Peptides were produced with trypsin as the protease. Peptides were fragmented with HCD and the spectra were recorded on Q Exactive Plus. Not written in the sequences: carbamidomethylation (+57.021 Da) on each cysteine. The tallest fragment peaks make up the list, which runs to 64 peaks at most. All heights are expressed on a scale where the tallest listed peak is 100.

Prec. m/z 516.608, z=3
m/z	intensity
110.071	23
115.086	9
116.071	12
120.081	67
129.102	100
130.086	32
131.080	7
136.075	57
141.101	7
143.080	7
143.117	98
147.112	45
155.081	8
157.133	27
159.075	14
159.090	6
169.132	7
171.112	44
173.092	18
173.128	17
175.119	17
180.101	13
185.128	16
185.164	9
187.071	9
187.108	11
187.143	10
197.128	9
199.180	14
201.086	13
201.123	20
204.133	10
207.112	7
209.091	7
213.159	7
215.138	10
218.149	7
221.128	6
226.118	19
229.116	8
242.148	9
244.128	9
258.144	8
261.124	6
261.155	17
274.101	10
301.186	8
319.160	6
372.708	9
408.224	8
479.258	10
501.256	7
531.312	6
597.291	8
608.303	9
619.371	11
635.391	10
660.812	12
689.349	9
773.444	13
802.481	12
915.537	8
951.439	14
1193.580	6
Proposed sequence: AVAINKDDLEAFNK
ID confidence: 99%
Matched intensity: 47%; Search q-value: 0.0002; Observed mass: 1546.802 Da; Residues the ladder does not order: A1-V2, N5-K6, D7-L9
Annotated peaks:
129.10,y1-H2O
143.12,a2
120.08,imm F
147.11,y1
171.11,b2
130.09,y1-NH3
261.16,y2
951.44,y8
479.26,y4
608.30,y5
244.13,y2-NH3
689.35,y12²⁺
242.15,b3
408.22,y3
597.29,y10²⁺
131.08,y2²⁺
1193.58,y10